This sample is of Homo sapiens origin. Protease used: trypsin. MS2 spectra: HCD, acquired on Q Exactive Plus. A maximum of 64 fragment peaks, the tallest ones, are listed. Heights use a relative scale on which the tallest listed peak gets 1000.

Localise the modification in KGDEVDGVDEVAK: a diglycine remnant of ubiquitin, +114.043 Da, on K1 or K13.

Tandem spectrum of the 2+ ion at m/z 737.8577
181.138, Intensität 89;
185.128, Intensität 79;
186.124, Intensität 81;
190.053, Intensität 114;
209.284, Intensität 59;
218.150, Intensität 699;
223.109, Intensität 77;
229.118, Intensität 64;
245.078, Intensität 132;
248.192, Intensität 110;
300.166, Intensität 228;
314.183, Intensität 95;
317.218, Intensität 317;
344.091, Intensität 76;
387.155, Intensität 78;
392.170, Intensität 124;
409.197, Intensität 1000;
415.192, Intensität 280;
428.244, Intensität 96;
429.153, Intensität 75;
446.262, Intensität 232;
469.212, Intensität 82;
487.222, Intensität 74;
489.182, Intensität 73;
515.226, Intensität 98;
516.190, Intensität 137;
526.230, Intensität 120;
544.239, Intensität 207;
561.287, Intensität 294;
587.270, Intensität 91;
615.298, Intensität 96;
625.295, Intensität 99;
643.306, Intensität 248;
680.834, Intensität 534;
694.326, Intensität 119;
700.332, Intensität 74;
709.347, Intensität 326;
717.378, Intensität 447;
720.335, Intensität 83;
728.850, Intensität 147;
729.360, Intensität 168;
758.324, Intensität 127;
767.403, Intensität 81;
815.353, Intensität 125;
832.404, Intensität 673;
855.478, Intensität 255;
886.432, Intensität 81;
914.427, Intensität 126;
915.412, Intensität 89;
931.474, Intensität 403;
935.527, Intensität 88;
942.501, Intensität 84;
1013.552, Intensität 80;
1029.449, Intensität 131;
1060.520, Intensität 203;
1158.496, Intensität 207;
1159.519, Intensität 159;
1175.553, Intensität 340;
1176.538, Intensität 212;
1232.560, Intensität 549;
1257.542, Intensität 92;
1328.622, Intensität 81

Placement on K1 fits y2 at 218.150, y8 at 832.404 and y12 at 1232.560; placement on K13 does not. It sits on K1: K[+114.0429]GDEVDGVDEVAK.

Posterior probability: 99%
Annotated peaks: 218.15 -> y2 | 229.12 -> internal EV | 245.08 -> internal DE | 300.17 -> b2 | 317.22 -> y3 | 415.19 -> b3 | 428.24 -> y4-H2O | 446.26 -> y4 | 515.23 -> b9++ | 526.23 -> b4-H2O | 544.24 -> b4 | 561.29 -> y5 | 625.30 -> b5-H2O | 643.31 -> b5 | 717.38 -> y7 | 728.85 -> precursor-H2O++ | 758.32 -> b6 | 815.35 -> b7 | 832.40 -> y8 | 886.43 -> a8 | 914.43 -> b8 | 931.47 -> y9 | 1029.45 -> b9 | 1060.52 -> y10 | 1158.50 -> b10 | 1175.55 -> y11 | 1232.56 -> y12 | 1257.54 -> b11 | 1328.62 -> b12